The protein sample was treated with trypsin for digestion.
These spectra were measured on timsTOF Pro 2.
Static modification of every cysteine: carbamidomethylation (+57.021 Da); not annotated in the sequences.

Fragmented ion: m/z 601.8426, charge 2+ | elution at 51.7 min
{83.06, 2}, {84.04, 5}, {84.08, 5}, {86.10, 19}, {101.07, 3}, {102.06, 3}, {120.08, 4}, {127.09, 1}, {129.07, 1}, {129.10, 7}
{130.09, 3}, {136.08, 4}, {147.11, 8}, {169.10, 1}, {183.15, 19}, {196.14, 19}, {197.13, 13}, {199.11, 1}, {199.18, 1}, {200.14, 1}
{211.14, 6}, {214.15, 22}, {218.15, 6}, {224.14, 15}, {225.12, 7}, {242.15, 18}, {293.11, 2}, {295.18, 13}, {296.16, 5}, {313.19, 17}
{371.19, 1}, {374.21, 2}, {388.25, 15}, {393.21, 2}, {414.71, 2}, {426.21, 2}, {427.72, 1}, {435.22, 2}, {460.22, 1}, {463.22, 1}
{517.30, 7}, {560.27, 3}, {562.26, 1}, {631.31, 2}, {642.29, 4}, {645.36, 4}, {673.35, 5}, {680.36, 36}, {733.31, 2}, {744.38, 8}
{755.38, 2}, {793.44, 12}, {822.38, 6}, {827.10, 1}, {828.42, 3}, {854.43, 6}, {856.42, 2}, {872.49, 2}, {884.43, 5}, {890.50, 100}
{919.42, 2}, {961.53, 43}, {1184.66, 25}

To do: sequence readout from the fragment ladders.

The precursor at m/z 601.8426 with charge 2+ has a neutral mass of 1201.671 Da.

Series: y; read from: C-terminus; start: water plus a proton (19.018):
y1 147.11: +128.09 = K
y2 218.15: +71.04 = A
y4 388.25: +170.10 = a gap (could be A + V, or G + L/I, in either order)
y5 517.30: +129.05 = E
y6 680.36: +163.06 = Y
y7 793.44: +113.08 = L/I
y8 890.50: +97.06 = P
y9 961.53: +71.03 = A
Difference between MH+ and the last y ion: 241.15 = a gap (could be L/I + Q, in either order)

The b series is read from the N-terminus and starts from a proton (1.007):
b2 242.15: +241.14 = a gap (could be L/I + Q, in either order)
b3 313.19: +71.04 = A

So far the sequence reads (241.14 Da)APLYE(170.10 Da)AK, with masses in place of the unread parts. Mass does not tell L from I, so L stands for either.

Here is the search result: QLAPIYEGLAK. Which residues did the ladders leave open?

QL weighs 241.143, for the gap of 241.14.
GL weighs 170.106, for the gap of 170.10.
The peptide's calculated mass is 1201.671 Da.

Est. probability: 99%
Ions assigned: 147.11 -> y1; 218.15 -> y2; 388.25 -> y4; 517.30 -> y5; 680.36 -> y6; 793.44 -> y7; 890.50 -> y8; 961.53 -> y9; 242.15 -> b2; 313.19 -> b3; 129.10 -> y1-H2O; 130.09 -> y1-NH3; 200.14 -> y2-H2O; 872.49 -> y8-H2O; 224.14 -> b2-H2O; 225.12 -> b2-NH3; 295.18 -> b3-H2O; 296.16 -> b3-NH3; 393.21 -> b4-NH3; 854.43 -> b8-H2O; 101.07 -> a1; 214.15 -> a2; 169.10 -> int(AP); 183.15 -> int(PI-CO); 211.14 -> int(PI); 293.11 -> int(YE); 371.19 -> int(EGLA); 374.21 -> int(PIY); 463.22 -> int(IYEG); 560.27 -> int(PIYEG); 673.35 -> int(PIYEGL); 84.04 -> imm(E-H2O); 84.08 -> imm(K-NH3); 86.10 -> imm(L/I); 102.06 -> imm(E); 136.08 -> imm(Y)